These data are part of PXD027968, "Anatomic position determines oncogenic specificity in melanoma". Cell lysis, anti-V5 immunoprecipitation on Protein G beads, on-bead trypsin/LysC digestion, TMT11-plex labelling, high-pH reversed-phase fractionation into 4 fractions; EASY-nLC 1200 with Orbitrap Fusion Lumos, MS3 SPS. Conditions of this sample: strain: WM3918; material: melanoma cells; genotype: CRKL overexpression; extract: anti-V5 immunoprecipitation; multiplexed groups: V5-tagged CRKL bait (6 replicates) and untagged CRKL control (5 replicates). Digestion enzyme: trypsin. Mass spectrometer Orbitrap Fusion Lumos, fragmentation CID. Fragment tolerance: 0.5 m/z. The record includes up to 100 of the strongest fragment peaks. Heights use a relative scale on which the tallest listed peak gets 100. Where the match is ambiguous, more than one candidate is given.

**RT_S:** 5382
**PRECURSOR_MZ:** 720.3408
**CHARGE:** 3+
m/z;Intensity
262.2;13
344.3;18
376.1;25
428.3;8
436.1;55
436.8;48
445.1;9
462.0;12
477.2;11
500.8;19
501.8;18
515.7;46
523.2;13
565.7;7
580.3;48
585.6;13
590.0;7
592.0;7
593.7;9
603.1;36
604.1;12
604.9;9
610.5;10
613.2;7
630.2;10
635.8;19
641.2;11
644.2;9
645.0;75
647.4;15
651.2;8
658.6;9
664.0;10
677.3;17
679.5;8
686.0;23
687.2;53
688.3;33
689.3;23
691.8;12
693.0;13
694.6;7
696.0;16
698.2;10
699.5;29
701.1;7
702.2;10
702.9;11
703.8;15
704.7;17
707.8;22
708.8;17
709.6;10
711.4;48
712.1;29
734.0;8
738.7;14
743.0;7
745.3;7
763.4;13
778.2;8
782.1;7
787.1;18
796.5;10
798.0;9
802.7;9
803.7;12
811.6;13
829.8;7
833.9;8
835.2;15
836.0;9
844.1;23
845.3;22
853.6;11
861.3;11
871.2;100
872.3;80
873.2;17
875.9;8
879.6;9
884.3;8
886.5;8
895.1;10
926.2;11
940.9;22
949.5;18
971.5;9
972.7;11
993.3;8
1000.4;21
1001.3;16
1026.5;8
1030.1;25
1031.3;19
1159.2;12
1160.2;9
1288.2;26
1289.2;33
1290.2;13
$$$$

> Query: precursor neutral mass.
First m/z − 1.00728, then × 3: 2158.001 Da.

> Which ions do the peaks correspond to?
262.2 y2 +SR
462.0 y4 +SI
590.0 y5 +Q
687.2 y6 +P
871.2 y8 +PS
436.1 y8^2
1000.4 y9 +E
500.8 y9^2
565.7 y10^2 +E
603.1 b3 +(tmt)-DEE
787.1 b5 +PS
844.1 b6 +G
1030.1 b7 +W
515.7 b7^2
1159.2 b8 +E
580.3 b8^2
1288.2 b9 +E
645.0 b9^2
949.5 b15^2
604.1 b3+i
1001.3 y9+i
1031.3 b7+i
1160.2 b8+i

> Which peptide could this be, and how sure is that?
(tmt)-DEEPSGWEEPSPQSISR
Probability correct: 0.99

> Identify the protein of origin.
Trinucleotide repeat-containing gene 6B protein (TNRC6B, Q9UPQ9), residues 869 to 885.

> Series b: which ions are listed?
b3, b5, b6, b7, b8, b9 and b15.

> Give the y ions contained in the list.
y2, y4, y5, y6, y8, y9 and y10.